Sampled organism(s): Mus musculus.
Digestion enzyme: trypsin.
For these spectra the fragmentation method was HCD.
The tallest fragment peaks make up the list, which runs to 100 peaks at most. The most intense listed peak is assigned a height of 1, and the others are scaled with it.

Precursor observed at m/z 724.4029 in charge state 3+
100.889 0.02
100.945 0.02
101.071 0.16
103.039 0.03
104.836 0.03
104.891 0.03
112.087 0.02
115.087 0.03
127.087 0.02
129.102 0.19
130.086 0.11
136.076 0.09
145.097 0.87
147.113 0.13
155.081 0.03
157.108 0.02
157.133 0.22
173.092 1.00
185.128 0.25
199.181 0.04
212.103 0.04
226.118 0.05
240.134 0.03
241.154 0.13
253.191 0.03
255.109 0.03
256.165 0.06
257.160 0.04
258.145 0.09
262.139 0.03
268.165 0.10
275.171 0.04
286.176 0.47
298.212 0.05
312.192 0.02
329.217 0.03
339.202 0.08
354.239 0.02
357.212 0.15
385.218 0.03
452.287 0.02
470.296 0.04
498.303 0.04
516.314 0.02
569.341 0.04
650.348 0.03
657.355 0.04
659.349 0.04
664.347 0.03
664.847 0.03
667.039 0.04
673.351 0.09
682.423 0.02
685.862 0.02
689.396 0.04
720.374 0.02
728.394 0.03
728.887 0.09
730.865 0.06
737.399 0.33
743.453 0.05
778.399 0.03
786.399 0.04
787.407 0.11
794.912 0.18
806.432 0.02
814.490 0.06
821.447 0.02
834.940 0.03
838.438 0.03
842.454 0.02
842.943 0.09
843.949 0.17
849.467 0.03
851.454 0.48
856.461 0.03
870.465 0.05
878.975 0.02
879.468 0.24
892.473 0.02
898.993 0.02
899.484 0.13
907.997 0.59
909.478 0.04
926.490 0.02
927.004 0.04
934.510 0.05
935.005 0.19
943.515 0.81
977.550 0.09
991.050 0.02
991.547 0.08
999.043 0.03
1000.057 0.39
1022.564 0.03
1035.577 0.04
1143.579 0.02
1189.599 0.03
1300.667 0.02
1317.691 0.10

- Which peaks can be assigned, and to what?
  - y1+, 147.113
- y2+, 275.171
- y4+, 516.314
- y6+, 743.453
- y7+, 814.490
- y8+, 977.550
- y11+, 1317.691
- y11++, 659.349
- y12++, 737.399
- y13++, 794.912
- y14++, 851.454
- y15++, 907.997
- y16++, 943.515
- y17++, 1000.057
- y17+++, 667.039
- y18++, 1035.577
- b2+, 173.092
- b3+, 286.176
- b4+, 357.212
- b5+, 470.296
- b16++, 892.473
- y1-H2O+, 129.102
- y1-NH3+, 130.086
- y2-H2O+, 257.160
- y2-NH3+, 258.145
- y4-H2O+, 498.303
- y11-NH3+, 1300.667
- y11-H2O++, 650.348
- y12-H2O++, 728.394
- y12-NH3++, 728.887
- y13-NH3++, 786.399
- y14-H2O++, 842.454
- y14-NH3++, 842.943
- y15-H2O++, 898.993
- y15-NH3++, 899.484
- y16-H2O++, 934.510
- y16-NH3++, 935.005
- y17-H2O++, 991.050
- y17-NH3++, 991.547
- b2-H2O+, 155.081
- b3-H2O+, 268.165
- b4-H2O+, 339.202
- b5-H2O+, 452.287
- a2+, 145.097
- a4+, 329.217
- internal-AL-CO, 157.133
- internal-AL, 185.128
- internal-PN, 212.103
- internal-ALA, 256.165
- internal-LAL, 298.212
- internal-LDR, 385.218
- imm. Q, 101.071
- imm. R-NH3, 112.087
- imm. Y, 136.076

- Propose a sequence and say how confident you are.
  {"TALALLDRPNEYAARQLQK": 0.99}